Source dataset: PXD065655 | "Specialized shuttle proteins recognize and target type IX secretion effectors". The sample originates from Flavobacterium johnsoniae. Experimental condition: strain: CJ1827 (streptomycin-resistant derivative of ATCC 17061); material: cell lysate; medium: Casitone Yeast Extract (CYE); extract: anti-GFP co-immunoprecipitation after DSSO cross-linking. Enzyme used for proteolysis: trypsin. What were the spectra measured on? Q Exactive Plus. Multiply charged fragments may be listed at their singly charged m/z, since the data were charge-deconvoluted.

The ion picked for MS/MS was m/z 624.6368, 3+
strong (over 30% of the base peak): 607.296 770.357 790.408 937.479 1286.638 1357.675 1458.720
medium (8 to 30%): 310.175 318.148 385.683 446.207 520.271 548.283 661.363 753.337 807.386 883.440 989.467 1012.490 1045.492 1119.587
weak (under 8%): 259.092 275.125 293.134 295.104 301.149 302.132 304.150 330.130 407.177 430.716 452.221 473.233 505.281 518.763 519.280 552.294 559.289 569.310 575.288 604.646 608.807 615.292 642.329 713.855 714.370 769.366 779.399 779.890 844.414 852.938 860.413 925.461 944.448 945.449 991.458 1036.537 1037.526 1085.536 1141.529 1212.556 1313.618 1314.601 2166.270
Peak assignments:
y2+: 293.134
y3+: 407.177
y4+: 520.271
y5+: 607.296
y5++: 304.150
y6+: 770.357
y6++: 385.683
y7+: 883.440
y8+: 1012.490
y9+: 1141.529
y10+: 1212.556
y11+: 1313.618
y12++: 713.855
b3+: 318.148
b4+: 446.207
b5+: 559.289
b8+: 860.413
b9+: 989.467
y2-H2O+: 275.125
y6-NH3+: 753.337
y13-NH3++: 769.366
b6-H2O+: 642.329
b9-CH4SO+: 925.461
b10-NH3+: 1085.536
internal-EE: 259.092
internal-TAE: 302.132
internal-AEE: 330.130
Candidate sequences:
  M[+15.9949]GLQLTAEEIYSINHH | 99%
Modified residues: oxidation on M1 | Error: +0.1 ppm | Matched intensity: 43% | Cleavages seen: 12 of 15 | Measured neutral mass: 1870.889 Da | Cleavage: one end was not made by the enzyme | Residues the ladder does not order: M1-L3